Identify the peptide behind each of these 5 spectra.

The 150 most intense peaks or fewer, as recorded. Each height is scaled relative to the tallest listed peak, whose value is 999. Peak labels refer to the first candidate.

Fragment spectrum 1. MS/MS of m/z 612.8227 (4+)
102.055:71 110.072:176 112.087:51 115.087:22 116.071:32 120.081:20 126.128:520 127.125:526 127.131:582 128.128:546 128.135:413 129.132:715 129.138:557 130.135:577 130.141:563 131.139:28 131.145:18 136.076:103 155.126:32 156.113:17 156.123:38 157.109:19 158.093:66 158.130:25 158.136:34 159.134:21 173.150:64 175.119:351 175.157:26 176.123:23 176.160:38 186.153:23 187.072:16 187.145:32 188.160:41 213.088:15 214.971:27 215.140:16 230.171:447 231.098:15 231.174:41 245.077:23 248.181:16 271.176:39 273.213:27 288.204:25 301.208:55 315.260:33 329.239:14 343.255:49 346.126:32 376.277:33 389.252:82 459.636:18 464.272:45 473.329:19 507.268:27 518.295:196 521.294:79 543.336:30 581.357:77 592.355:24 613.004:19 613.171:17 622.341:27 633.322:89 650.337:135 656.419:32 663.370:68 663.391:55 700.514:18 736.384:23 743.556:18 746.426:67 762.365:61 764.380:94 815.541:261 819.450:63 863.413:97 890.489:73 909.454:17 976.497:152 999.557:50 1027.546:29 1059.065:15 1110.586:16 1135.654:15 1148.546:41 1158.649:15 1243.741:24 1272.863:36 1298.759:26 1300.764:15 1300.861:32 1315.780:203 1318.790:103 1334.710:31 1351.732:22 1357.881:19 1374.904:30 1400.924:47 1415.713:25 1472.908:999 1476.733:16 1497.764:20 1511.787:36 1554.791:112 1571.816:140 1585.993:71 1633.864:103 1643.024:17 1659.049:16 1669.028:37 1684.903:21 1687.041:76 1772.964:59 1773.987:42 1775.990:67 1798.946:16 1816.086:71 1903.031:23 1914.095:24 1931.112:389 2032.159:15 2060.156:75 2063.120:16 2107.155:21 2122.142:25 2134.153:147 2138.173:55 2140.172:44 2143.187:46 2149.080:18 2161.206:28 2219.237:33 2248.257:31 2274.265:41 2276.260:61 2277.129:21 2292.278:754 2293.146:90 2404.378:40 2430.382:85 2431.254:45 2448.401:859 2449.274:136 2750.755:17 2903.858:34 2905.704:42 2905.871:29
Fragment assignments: 175.119 y1 +R, 507.268 y4 +FQG, 663.370 y5 +R, 1135.654 y7 +K[TMT6plex]D, 1351.732 y9 +SE, 1571.816 y11 +GY, 1684.903 y12 +I, 1798.946 y13 +N, 301.208 b1 +[TMT6plex]-A, 464.272 b2 +Y, 521.294 b3 +G, 650.337 b4 +E, 764.380 b5 +N, 157.109 y1-H2O, 158.093 y1-NH3, 1334.710 y9-NH3, 1497.764 y10-NH3, 1554.791 y11-NH3, 273.213 a1, 622.341 a4, 736.384 a5, 102.055 E immonium, 112.087 R-NH3 immonium, 120.081 F immonium, 136.076 Y immonium, 230.171 intact tag, 126.128 tag reporter, 127.125 tag reporter, 127.131 tag reporter, 128.128 tag reporter, 128.135 tag reporter, 129.132 tag reporter, 129.138 tag reporter, 130.135 tag reporter, 130.141 tag reporter, 131.139 tag reporter, 131.145 tag reporter, 176.123 y1 13C, 231.174 intact tag 13C
Call: [TMT6plex]-AYGENIGYSEK[TMT6plex]DRFQGR, probability 0.90

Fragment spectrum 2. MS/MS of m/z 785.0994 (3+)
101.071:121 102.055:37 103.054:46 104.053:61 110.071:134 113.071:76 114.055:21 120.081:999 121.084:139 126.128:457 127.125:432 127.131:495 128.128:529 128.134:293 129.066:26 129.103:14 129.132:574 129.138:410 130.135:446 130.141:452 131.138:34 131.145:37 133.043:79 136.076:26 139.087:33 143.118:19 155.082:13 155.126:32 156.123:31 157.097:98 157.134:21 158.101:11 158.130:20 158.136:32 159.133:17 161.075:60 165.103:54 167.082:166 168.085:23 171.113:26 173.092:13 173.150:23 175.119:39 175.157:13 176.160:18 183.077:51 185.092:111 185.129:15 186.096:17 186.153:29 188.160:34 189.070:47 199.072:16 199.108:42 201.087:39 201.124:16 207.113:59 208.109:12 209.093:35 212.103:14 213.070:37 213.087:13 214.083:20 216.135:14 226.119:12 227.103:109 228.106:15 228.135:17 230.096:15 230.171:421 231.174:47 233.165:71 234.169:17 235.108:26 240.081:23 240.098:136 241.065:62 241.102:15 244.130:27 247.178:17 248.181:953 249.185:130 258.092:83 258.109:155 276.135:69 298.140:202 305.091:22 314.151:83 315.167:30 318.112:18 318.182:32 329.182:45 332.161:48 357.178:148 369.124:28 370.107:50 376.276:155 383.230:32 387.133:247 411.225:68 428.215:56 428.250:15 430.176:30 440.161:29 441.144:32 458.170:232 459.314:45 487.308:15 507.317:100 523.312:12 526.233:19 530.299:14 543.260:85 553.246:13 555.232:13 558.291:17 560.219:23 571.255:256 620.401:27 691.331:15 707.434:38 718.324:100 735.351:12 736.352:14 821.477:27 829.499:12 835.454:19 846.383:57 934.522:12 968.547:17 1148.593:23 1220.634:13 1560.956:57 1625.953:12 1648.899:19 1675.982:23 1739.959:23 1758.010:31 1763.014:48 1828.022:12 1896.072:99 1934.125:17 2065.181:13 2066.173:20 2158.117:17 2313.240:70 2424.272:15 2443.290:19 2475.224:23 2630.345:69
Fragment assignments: 376.276 y1 +K[TMT6plex], 523.312 y2 +M[Oxidation], 114.055 b1 +[Acetyl]-A, 201.087 b2 +S, 258.109 b3 +G, 357.178 b4 +V, 428.215 b5 +A, 459.314 y2-CH4SO, 735.351 y4-NH3, 835.454 y5-CH4SO, 934.522 y6-CH4SO, 1560.956 y10-CH4SO, 1675.982 y11-CH4SO, 1763.014 y12-CH4SO, 183.077 b2-H2O, 240.098 b3-H2O, 173.092 a2, 329.182 a4, 226.119 internal-SGV-H2O, 228.135 internal-GVA, 244.130 internal-SGV, 315.167 internal-SGVA, 104.053 M immonium, 120.081 F immonium, 230.171 intact tag, 126.128 tag reporter, 127.125 tag reporter, 127.131 tag reporter, 128.128 tag reporter, 128.134 tag reporter, 129.132 tag reporter, 129.138 tag reporter, 130.135 tag reporter, 130.141 tag reporter, 131.138 tag reporter, 131.145 tag reporter, 121.084 F immonium 13C, 231.174 intact tag 13C, 241.102 b3-H2O 13C
Call: [Acetyl]-ASGVAVSDGVIK[TMT6plex]VFNDM[Oxidation]K[TMT6plex], probability 0.90

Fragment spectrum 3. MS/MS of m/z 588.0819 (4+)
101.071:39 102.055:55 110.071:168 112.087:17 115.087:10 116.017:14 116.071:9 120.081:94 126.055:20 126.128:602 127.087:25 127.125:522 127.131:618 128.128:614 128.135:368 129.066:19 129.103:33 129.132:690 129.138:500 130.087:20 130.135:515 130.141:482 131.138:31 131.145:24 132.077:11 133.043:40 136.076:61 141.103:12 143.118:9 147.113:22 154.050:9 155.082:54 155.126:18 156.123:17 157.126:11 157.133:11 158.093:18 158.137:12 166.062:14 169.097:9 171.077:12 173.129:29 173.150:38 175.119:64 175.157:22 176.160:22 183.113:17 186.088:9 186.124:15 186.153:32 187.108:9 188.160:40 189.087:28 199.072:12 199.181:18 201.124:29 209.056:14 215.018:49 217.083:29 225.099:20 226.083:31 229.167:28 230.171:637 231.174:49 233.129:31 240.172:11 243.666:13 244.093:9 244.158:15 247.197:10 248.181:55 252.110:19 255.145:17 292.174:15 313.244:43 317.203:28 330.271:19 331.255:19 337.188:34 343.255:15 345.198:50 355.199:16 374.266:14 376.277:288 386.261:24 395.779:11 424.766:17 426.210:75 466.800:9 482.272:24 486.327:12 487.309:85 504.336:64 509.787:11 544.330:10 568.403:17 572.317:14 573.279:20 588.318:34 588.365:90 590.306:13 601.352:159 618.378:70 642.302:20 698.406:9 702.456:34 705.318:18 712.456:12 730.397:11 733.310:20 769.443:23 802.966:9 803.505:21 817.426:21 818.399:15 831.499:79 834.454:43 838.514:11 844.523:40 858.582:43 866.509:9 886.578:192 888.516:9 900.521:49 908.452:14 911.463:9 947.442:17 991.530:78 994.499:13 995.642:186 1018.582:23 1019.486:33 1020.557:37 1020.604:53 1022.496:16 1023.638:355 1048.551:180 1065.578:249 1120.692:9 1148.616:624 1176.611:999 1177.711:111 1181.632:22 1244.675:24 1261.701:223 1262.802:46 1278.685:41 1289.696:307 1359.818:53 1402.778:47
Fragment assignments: 376.277 y1 +K[TMT6plex], 504.336 y2 +Q, 618.378 y3 +N, 834.454 y5 +SE, 345.198 b1 +[TMT6plex]-D, 702.456 b2 +K[TMT6plex], 831.499 b3 +E, 991.530 b4 +C[Carbamidomethyl], 1048.551 b5 +G, 1176.611 b6 +Q, 1289.696 b7 +L, 1402.778 b8 +L, 486.327 y2-H2O, 487.309 y2-NH3, 244.158 y2-NH3²⁺, 601.352 y3-NH3, 730.397 y4-NH3, 817.426 y5-NH3, 317.203 a1, 803.505 a3, 1020.557 a5, 1148.616 a6, 1261.701 a7, 101.071 Q immonium, 102.055 E immonium, 133.043 C(cam) immonium, 230.171 intact tag, 126.128 tag reporter, 127.125 tag reporter, 127.131 tag reporter, 128.128 tag reporter, 128.135 tag reporter, 129.132 tag reporter, 129.138 tag reporter, 130.135 tag reporter, 130.141 tag reporter, 131.138 tag reporter, 131.145 tag reporter, 231.174 intact tag 13C
Call: [TMT6plex]-DK[TMT6plex]EC[Carbamidomethyl]GQLLISENQK[TMT6plex], probability 0.99

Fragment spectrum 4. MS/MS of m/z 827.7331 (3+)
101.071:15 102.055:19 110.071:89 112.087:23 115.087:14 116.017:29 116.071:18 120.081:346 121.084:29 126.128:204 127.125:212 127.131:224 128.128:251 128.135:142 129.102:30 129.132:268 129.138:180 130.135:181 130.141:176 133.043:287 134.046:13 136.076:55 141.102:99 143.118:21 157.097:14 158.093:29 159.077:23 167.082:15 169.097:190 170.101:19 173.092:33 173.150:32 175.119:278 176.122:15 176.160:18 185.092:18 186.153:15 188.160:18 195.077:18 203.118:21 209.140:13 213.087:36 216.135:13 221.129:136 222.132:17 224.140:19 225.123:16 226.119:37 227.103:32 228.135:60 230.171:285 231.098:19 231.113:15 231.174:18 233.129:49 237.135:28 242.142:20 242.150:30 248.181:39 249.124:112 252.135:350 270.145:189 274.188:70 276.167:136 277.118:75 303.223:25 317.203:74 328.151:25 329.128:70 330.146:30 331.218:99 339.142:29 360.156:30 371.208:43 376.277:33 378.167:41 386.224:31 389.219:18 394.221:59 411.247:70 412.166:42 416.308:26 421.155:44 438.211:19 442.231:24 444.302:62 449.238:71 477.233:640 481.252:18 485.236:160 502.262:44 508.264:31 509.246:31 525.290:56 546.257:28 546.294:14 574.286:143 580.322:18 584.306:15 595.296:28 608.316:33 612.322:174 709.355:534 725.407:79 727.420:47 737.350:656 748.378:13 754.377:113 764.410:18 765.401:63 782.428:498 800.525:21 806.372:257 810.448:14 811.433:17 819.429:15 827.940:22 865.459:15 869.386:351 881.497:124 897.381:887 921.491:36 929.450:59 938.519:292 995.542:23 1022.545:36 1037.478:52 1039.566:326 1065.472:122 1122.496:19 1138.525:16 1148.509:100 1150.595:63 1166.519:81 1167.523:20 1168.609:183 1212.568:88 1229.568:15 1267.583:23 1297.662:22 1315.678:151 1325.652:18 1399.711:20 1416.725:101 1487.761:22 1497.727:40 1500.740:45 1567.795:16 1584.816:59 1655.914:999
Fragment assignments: 175.119 y1 +R, 274.188 y2 +V, 411.247 y3 +H, 525.290 y4 +N, 612.322 y5 +S, 725.407 y6 +L, 782.428 y7 +G, 881.497 y8 +V, 938.519 y9 +G, 1039.566 y10 +T, 1168.609 y11 +E, 1315.678 y12 +F, 1416.725 y13 +T, 1487.761 y14 +A, 1584.816 y15 +P, 317.203 b1 +[TMT6plex]-S, 477.233 b2 +C[Carbamidomethyl], 574.286 b3 +P, 737.350 b4 +Y, 897.381 b5 +C[Carbamidomethyl], 1065.472 b7 +PA, 1166.519 b8 +T, 158.093 y1-NH3, 394.221 y3-NH3, 508.264 y4-NH3, 595.296 y5-NH3, 765.401 y7-NH3, 921.491 y9-NH3, 1022.545 y10-NH3, 1150.595 y11-H2O, 1297.662 y12-H2O, 1399.711 y13-NH3, 1567.795 y15-NH3, 1148.509 b8-H2O, 449.238 a2, 546.294 a3, 709.355 a4, 869.386 a5, 1037.478 a7, 1138.525 a8, 129.102 internal-GV-CO, 141.102 internal-PA-CO, 157.097 internal-GV, 159.077 internal-TG, 169.097 internal-PA, 173.092 internal-AT, 209.140 internal-HV-CO, 213.087 internal-ET-H2O, 221.129 internal-TF-CO, 231.098 internal-ET, 231.113 internal-TF-H2O, 237.135 internal-HV, 249.124 internal-TF, 252.135 internal-PAT-H2O, 270.145 internal-PAT, 277.118 internal-FE, 329.128 internal-C[Carbamidomethyl]PA, 339.142 internal-SNH, 360.156 internal-TFE-H2O, 378.167 internal-TFE, 421.155 internal-C[Carbamidomethyl]PY, 438.211 internal-SNHV, 546.257 internal-PATFE, 102.055 E immonium, 110.071 H immonium, 112.087 R-NH3 immonium, 120.081 F immonium, 133.043 C(cam) immonium, 136.076 Y immonium, 230.171 intact tag, 126.128 tag reporter, 127.125 tag reporter, 127.131 tag reporter, 128.128 tag reporter, 128.135 tag reporter, 129.132 tag reporter, 129.138 tag reporter, 130.135 tag reporter, 130.141 tag reporter, 121.084 F immonium 13C, 134.046 C(cam) immonium 13C, 170.101 internal-PA 13C, 176.122 y1 13C, 222.132 internal-TF-CO 13C, 231.174 intact tag 13C, 1167.523 b8 13C
Call: [TMT6plex]-SC[Carbamidomethyl]PYC[Carbamidomethyl]PATFETGVGLSNHVR, probability 0.99

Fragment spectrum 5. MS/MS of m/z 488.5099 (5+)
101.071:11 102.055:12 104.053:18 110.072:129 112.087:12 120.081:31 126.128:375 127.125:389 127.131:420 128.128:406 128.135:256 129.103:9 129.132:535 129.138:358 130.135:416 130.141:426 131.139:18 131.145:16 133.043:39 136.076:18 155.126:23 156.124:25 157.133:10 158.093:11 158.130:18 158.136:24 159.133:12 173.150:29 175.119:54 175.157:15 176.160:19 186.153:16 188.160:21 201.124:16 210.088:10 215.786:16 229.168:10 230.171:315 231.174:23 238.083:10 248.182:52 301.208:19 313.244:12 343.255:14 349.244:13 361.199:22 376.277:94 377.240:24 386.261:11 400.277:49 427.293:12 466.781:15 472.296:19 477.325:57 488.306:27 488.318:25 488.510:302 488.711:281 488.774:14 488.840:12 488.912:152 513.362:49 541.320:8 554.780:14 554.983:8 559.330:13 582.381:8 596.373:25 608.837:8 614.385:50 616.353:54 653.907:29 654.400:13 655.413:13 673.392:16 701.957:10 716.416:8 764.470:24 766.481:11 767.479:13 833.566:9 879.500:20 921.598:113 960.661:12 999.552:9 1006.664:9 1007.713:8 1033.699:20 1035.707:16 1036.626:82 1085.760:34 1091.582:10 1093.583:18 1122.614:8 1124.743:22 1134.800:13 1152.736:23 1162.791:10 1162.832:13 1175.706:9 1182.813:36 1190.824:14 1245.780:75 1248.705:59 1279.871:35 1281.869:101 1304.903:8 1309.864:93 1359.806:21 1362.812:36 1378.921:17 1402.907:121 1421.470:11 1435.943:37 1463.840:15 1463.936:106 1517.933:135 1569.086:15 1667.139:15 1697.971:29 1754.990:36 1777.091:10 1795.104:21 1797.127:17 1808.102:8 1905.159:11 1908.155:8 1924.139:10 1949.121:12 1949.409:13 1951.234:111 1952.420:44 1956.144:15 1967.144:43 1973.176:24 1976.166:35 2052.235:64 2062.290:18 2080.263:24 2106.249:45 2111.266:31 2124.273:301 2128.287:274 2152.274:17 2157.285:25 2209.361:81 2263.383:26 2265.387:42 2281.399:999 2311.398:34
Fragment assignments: 376.277 y1 +K[TMT6plex], 921.598 y4 +GK[TMT6plex]M, 1036.626 y5 +D, 1248.705 y7 +PD, 2062.290 y10 +VK[TMT6plex]K[TMT6plex], 377.240 b1 +[TMT6plex]-F, 833.566 b3 +VK[TMT6plex], 1190.824 b4 +K[TMT6plex], 1402.907 b6 +PD, 701.957 b6²⁺, 1517.933 b7 +D, 349.244 a1, 1162.832 a4, 488.510 parent⁵⁺, 104.053 M immonium, 120.081 F immonium, 230.171 intact tag, 126.128 tag reporter, 127.125 tag reporter, 127.131 tag reporter, 128.128 tag reporter, 128.135 tag reporter, 129.132 tag reporter, 129.138 tag reporter, 130.135 tag reporter, 130.141 tag reporter, 131.139 tag reporter, 131.145 tag reporter, 231.174 intact tag 13C, 488.711 parent⁵⁺ 13C, 488.912 parent⁵⁺ 13C2
Call: [TMT6plex]-FVK[TMT6plex]K[TMT6plex]PDDGK[TMT6plex]MK[TMT6plex], probability 0.90

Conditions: The material is from Homo sapiens. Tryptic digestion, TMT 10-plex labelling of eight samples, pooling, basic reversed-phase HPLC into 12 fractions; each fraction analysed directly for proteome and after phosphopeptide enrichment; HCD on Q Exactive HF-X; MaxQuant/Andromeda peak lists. The protease here was trypsin. Measured on Q Exactive HF-X. Charge deconvolution was applied to those fragments whose charge was readable.